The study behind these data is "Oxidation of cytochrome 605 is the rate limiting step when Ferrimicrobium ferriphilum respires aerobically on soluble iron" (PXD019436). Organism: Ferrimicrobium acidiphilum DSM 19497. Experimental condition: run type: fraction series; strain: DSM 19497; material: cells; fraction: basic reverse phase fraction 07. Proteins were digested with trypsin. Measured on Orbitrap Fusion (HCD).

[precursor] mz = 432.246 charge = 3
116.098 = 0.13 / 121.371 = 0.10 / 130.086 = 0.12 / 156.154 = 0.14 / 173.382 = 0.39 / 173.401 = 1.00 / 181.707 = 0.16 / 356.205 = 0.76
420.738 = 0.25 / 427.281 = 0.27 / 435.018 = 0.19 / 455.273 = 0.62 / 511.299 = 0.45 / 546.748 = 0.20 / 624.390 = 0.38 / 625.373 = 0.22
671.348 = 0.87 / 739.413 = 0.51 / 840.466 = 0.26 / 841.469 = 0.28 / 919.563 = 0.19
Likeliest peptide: RGAAVTDLGHGIK
Estimated probability: 99%
Formula: C55H95N19O17 | Theoretical neutral mass: 1293.7153 Da | Matched intensity: 64% | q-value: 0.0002
What each peak is:
y1-NH3+: 130.086
b4+: 356.205
y8++: 420.738
a5+: 427.281
b5+: 455.273
y5+: 511.299
y6+: 624.390
b7+: 671.348
y7+: 739.413
y8+: 840.466
b9+: 841.469